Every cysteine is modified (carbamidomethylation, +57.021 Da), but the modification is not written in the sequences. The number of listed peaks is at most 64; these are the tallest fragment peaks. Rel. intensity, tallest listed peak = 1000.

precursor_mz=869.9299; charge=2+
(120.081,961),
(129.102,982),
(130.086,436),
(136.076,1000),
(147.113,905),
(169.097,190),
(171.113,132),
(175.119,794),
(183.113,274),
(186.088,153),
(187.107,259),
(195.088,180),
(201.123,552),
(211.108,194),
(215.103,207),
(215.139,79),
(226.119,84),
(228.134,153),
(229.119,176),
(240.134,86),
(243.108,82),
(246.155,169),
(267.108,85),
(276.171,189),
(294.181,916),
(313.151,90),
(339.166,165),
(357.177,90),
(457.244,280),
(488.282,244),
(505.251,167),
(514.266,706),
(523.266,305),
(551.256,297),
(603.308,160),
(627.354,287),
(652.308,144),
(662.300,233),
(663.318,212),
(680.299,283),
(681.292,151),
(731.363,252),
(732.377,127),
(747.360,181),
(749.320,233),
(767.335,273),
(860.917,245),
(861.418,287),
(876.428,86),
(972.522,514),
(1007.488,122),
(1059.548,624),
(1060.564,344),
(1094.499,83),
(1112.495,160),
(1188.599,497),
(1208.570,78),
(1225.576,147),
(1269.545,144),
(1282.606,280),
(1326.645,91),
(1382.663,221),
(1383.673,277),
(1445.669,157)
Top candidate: EVQGHESPTFLGYFK - confident, 99%
Modified residues: none
Calculated monoisotopic mass: 1737.8362 Da
Error: +5.2 ppm
Share of listed intensity explained: 77%
Bond coverage: 11 of 14
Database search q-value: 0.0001
Protein: Gelsolin (GSN, A0A674GU47)
Residues: 144-158
Taxon: Taeniopygia guttata
Measured neutral mass: 1737.845 Da
Residues whose order the peaks leave open: E1-V2, P8-F10
Peak annotations:
(120.081,961) = Imm-F,
(129.102,982) = y1-H2O,
(130.086,436) = y1-NH3,
(136.076,1000) = Imm-Y,
(147.113,905) = y1,
(169.097,190) = none,
(171.113,132) = int LG,
(175.119,794) = none,
(183.113,274) = none,
(186.088,153) = int QG,
(187.107,259) = none,
(195.088,180) = int GH,
(201.123,552) = a2,
(211.108,194) = b2-H2O,
(215.103,207) = none,
(215.139,79) = none,
(226.119,84) = none,
(228.134,153) = int VQ,
(229.119,176) = b2,
(240.134,86) = none,
(243.108,82) = none,
(246.155,169) = none,
(267.108,85) = int HE,
(276.171,189) = y2-H2O,
(294.181,916) = y2,
(313.151,90) = none,
(339.166,165) = b3-H2O,
(357.177,90) = b3,
(457.244,280) = y3,
(488.282,244) = none,
(505.251,167) = none,
(514.266,706) = y4,
(523.266,305) = a5,
(551.256,297) = b5,
(603.308,160) = none,
(627.354,287) = y5,
(652.308,144) = a6,
(662.300,233) = b6-H2O,
(663.318,212) = y11^2,
(680.299,283) = b6,
(681.292,151) = none,
(731.363,252) = none,
(732.377,127) = none,
(747.360,181) = y13-NH3^2,
(749.320,233) = b7-H2O,
(767.335,273) = b7,
(860.917,245) = parent-H2O^2,
(861.418,287) = parent-NH3^2,
(876.428,86) = none,
(972.522,514) = y8,
(1007.488,122) = none,
(1059.548,624) = y9,
(1060.564,344) = none,
(1094.499,83) = b10-H2O,
(1112.495,160) = b10,
(1188.599,497) = y10,
(1208.570,78) = b11-NH3,
(1225.576,147) = b11,
(1269.545,144) = none,
(1282.606,280) = b12,
(1326.645,91) = none,
(1382.663,221) = y12,
(1383.673,277) = y12 M+1,
(1445.669,157) = b13

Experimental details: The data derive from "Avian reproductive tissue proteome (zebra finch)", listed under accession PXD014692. The sample is from Taeniopygia guttata. Recorded for this sample: run type: fraction series; extract: RIPA buffer protein extract, SDS-PAGE in-gel tryptic digest. Protease: trypsin. Which instrument and fragmentation? Q Exactive and HCD.